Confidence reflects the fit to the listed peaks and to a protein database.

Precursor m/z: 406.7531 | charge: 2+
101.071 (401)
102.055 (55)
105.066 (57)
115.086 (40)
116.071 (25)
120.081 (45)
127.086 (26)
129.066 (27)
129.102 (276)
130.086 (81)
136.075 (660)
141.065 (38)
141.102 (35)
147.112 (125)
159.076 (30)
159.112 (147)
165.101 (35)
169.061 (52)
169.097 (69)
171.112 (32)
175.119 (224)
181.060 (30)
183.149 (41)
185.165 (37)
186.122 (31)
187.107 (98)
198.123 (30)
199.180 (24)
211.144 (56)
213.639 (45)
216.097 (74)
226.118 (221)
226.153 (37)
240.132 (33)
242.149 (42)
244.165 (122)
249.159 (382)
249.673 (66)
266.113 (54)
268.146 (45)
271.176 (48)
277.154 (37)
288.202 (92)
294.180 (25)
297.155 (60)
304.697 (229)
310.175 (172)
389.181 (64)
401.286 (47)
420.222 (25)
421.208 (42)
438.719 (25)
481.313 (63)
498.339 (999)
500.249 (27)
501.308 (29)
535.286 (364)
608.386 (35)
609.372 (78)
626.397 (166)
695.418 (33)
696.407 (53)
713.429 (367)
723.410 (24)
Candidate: VSQPIIR (prob. 99%)
Elemental formula: C36H65N11O10; Calculated mass: 811.4916 Da; Matched intensity: 43%; Bond coverage: 6 of 6; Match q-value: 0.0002; Protein: Uncharacterized protein (AXG93_4876s1090, A0A176WC36); Species: Marchantia polymorpha; Observed mass: 811.492 Da
Labelled peaks: 101.07 -> imm. Q, 159.11 -> a2, 169.10 -> b2-H2O, 175.12 -> y1, 187.11 -> b2, 249.67 -> y4++, 271.18 -> y2-NH3, 288.20 -> y2, 297.16 -> b3-H2O, 401.29 -> y3, 481.31 -> y4-NH3, 498.34 -> y4, 609.37 -> y5-NH3, 626.40 -> y5, 695.42 -> y6-H2O, 696.41 -> y6-NH3, 713.43 -> y6

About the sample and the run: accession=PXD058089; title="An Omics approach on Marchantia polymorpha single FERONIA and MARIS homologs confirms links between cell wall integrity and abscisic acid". The material is from Marchantia polymorpha. Sample details: run type: fraction series; material: thallus with rhizoids; pooled conditions: Tak-1, Tak-2, Mpfer-1, Mpmri-1; extract: strong cation exchange fractionation; fraction: SCX fraction 6. Protein cleavage by trypsin. Note that the data were acquired on Q Exactive Plus with HCD fragmentation.